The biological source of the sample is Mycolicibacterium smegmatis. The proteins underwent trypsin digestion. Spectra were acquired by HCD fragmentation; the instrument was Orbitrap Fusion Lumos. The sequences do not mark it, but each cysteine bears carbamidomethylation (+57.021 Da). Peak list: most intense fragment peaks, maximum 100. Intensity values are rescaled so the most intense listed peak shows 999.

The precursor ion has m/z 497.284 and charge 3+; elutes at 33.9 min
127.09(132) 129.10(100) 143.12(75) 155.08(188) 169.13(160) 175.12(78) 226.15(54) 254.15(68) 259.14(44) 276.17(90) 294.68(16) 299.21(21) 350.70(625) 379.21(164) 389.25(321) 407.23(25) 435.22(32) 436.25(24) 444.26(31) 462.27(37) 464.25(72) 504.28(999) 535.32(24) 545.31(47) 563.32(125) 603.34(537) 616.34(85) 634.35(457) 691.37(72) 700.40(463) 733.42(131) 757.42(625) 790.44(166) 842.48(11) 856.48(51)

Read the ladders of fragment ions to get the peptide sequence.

The uncharged mass of the precursor at m/z 497.284 (3+) is 1488.830 Da.

y ions in order from the C-terminus, measured from water plus a proton (19.018):
y1 175.12: +156.10 = R
y2 276.17: +101.05 = T
y3 389.25: +113.08 = L/I
y4 504.28: +115.03 = D
y5 603.34: +99.06 = V
y6 700.40: +97.06 = P
y7 757.42: +57.02 = G
y8 856.48: +99.06 = V
Remaining mass between the last y ion and MH+: 633.36 = unidentified residues

The b ladder begins at 1.007 (a proton) and is read from the N-terminus:
b? 299.21: +298.20 = unidentified residues
b? 462.27: +163.06 = Y
b? 563.32: +101.05 = T
b? 634.35: +71.03 = A
b? 733.42: +99.07 = V
b? 790.44: +57.02 = G

Partial sequence: (298.20 Da)YTAVGPVDLTR. L stands for leucine or isoleucine, which have the same mass.

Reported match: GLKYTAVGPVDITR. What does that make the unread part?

The gap of 298.20 is GLK, calculated 298.200.
Total: 1488.830 Da calculated, 1488.830 Da from the precursor.

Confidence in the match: 0.99
Annotation: y1 at 175.12; y2 at 276.17; y3 at 389.25; y4 at 504.28; y5 at 603.34; y6 at 700.40; y6++ at 350.70; y7 at 757.42; y7++ at 379.21; y8 at 856.48; b3 at 299.21; b4 at 462.27; b5 at 563.32; b6 at 634.35; b7 at 733.42; b8 at 790.44; y2-NH3 at 259.14; b5-H2O at 545.31; b6-H2O at 616.34; a2 at 143.12; a5 at 535.32; int GP-CO at 127.09; int GP at 155.08; int VGP at 254.15; int YTAV at 435.22; int KYTA at 464.25